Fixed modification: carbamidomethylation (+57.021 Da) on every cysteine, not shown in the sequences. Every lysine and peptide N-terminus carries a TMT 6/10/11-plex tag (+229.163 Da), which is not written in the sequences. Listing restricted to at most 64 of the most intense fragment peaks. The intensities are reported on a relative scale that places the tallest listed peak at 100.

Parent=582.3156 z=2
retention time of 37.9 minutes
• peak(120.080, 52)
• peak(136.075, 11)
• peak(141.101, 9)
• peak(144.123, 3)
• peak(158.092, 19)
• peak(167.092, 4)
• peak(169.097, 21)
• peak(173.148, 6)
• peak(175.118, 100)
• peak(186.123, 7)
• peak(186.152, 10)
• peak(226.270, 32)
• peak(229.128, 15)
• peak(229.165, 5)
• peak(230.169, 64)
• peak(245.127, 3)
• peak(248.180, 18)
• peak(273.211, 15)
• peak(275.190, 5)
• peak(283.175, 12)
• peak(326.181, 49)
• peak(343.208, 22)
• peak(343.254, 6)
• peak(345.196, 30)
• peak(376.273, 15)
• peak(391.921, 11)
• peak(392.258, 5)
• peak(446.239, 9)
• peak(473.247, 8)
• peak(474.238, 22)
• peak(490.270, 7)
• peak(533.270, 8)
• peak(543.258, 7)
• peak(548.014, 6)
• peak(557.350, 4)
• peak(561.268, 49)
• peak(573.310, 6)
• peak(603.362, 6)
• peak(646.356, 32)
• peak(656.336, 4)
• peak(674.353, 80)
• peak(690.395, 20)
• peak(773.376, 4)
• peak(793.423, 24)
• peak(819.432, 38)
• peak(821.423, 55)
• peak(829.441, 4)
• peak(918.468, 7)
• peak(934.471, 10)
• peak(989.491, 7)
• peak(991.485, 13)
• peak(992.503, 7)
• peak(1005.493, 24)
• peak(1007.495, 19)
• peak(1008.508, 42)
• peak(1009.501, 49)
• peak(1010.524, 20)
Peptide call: DESLFPAR (confidence 0.99)
Matched intensity: 67% | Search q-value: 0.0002 | Protein match: Inositol 1,4,5-trisphosphate-gated calcium channel ITPR3 (ITPR3, Q14573) | Position in protein: 2486-2493 | Organism: Homo sapiens | Precursor neutral mass: 1162.617 Da | Order not shown by the fragments: none
Ion assignments: y1 at 175.12 | y3 at 343.21 | y4 at 490.27 | y5 at 603.36 | y6 at 690.40 | y7 at 819.43 | b1 at 345.20 | b2 at 474.24 | b3 at 561.27 | b4 at 674.35 | b5 at 821.42 | b6 at 918.47 | y1-NH3 at 158.09 | y2-NH3 at 229.13 | y3-NH3 at 326.18 | y4-NH3 at 473.25 | b3-H2O at 543.26 | a2 at 446.24 | a3 at 533.27 | a4 at 646.36 | a5 at 793.42 | prec-H2O^2+ at 573.31 | internal PA-CO at 141.10 | internal PA at 169.10 | internal FP at 245.13 | Imm-F at 120.08 | intact tag at 230.17

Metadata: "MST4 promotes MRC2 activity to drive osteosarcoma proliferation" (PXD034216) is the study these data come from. The sample was taken from Homo sapiens. The sample: strain: SaOS-2; material: osteosarcoma cells; tmt mix: MST4 overexpression and empty vector control, three replicates each. The proteins underwent trypsin digestion. The fragmentation method was HCD, and the measurements were made on Orbitrap Fusion.